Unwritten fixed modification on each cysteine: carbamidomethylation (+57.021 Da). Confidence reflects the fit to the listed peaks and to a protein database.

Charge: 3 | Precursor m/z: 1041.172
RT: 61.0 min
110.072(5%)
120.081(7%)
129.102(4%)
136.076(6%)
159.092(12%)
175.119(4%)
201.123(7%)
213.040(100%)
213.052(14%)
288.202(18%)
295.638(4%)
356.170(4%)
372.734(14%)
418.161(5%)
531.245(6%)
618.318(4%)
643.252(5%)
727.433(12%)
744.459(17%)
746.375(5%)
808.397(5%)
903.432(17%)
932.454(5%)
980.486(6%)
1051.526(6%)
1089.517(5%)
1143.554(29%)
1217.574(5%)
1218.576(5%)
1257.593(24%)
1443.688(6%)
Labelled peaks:
175.119 → y1
288.202 → y2
618.318 → y5
746.375 → y6
932.454 → y7
1143.554 → y9
1257.593 → y10
1443.688 → y12
356.170 → b3
903.432 → b8
1089.517 → b9
1217.574 → b10
110.072 → imm. H
120.081 → imm. F
136.076 → imm. Y
159.092 → imm. W
1218.576 → b10 iso1
Candidate peptides:
#1 AFHASFELWQLQGYSVNPNWQQSDLR 90%
Elemental formula: C143H201N39O41
Calculated mass: 3120.4842 Da
Species: Homo sapiens
Measured neutral mass: 3120.494 Da
Stretches of unproven order: A1-H3, A4-L8, L11-Y14, S15-V16, P18-N19, Q22-D24

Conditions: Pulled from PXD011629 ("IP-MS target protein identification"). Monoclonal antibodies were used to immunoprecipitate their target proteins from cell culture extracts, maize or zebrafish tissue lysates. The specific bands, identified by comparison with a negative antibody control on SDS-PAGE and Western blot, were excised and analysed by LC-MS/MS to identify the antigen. Sample details: material: SDS-PAGE gel band of immunoprecipitate; treatment: immunoprecipitation with monoclonal antibody; extract: antibody pull-down, in-gel digest. Peptides were produced with trypsin as the protease. MS/MS fragmentation: HCD.